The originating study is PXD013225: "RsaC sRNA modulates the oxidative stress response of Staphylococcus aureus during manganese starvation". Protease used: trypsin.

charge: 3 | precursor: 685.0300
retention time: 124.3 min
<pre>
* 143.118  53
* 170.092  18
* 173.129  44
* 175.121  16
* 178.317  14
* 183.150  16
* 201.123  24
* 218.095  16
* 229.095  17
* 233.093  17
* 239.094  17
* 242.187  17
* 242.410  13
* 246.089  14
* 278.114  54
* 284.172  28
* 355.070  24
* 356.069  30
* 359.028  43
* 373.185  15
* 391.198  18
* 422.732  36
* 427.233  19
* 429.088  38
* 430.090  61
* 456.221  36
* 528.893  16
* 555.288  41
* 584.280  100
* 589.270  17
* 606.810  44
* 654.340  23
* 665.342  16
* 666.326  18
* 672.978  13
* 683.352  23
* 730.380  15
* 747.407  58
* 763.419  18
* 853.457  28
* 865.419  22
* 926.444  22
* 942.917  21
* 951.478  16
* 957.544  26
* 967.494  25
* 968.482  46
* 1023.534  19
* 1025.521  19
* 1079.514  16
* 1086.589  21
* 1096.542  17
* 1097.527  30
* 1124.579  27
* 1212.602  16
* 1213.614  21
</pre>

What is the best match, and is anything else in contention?
1) YNLKVEPIENGLQVGDHK (99%)

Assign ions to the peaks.
284.172: y2; 456.221: y4; 555.288: y5; 683.352: y6; 853.457: y8; 427.233: y8 2+; 967.494: y9; 1096.542: y10; 278.114: b2; 391.198: b3; 747.407: b6; 422.732: b7 2+; 957.544: b8; 1086.589: b9; 665.342: y6-H2O; 666.326: y6-NH3; 1079.514: y10-NH3; 373.185: b3-H2O; 730.380: b6-NH3

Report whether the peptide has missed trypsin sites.
Missed sites: 1, after K4.

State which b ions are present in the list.
b2, b3, b6, b7, b8 and b9.

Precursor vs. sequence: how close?
Theoretical m/z = 685.0286, thus error = +2.0 ppm.